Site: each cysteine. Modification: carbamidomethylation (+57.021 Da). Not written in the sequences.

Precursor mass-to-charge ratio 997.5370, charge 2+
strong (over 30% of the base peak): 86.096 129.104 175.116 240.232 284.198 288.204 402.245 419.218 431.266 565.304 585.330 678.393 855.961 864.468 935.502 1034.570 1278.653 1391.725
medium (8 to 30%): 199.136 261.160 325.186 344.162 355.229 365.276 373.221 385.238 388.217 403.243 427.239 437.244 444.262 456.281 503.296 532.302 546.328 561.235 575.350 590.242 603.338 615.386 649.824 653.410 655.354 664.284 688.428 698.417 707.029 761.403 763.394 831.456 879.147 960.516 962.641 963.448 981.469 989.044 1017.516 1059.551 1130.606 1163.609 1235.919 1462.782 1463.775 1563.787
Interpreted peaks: 86.096: imm(L/I), 175.116: y1, 261.160: IF internal, 284.198: b3, 288.204: y2, 402.245: y3, 431.266: b4, 532.302: b5, 565.304: y4, 575.350: a6, 585.330: b6-H2O, 603.338: b6, 678.393: y5, 698.417: b7-H2O, 831.456: b8, 855.961: y14++, 864.468: y6, 935.502: y7, 960.516: b9, 989.044: p-NH3++, 1034.570: y8, 1059.551: b10, 1130.606: b11, 1163.609: y9, 1278.653: y10, 1391.725: y11, 1462.782: y12, 1563.787: y13
Candidates, best first: {"GIIFTALDEVAWLYNIR": "90%"}
Theoretical neutral mass: 1993.0673 Da; Mass error: -3.9 ppm; Backbone bonds with an ion: 14 of 16; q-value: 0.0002; From protein: Putative Xaa-Pro aminopeptidase P (L484_009039, W9RAY7); Protein positions: 188-204

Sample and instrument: The sample under study is from Morus alba. Cleavage enzyme: trypsin. How were the spectra acquired? On 6550 iFunnel Q-TOF LC/MS, using CID.